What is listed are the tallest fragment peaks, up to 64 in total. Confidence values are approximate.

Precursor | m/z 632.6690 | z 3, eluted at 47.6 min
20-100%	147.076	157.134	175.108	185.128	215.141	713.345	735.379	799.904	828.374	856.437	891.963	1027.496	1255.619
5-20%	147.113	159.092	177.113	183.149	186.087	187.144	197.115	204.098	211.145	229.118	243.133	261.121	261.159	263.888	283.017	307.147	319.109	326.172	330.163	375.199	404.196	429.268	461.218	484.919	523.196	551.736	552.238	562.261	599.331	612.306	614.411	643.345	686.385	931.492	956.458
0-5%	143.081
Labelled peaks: y5 at 713.35, y6 at 828.37, y7 at 956.46, y8 at 1027.50, y10 at 1255.62, y12(2+) at 735.38, y13(2+) at 799.90, y14(2+) at 856.44, y15(2+) at 891.96, b2 at 185.13, a2 at 157.13, internal-TI-CO at 187.14, internal-TI at 215.14, internal-ID at 229.12, internal-LE at 243.13
Possible sequences:
1. LALETIDLAKDPYFMR, 99%
Mods: none; Theoretical neutral mass: 1894.9863 Da; Bonds covered: 9 of 15; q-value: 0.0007; Neutral mass: 1894.985 Da

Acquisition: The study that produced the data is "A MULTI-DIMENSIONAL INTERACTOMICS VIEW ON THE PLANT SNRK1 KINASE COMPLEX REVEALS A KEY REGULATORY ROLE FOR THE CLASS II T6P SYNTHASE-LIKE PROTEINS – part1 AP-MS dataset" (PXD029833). Sample source (organism): Arabidopsis thaliana. The proteins had been digested by trypsin.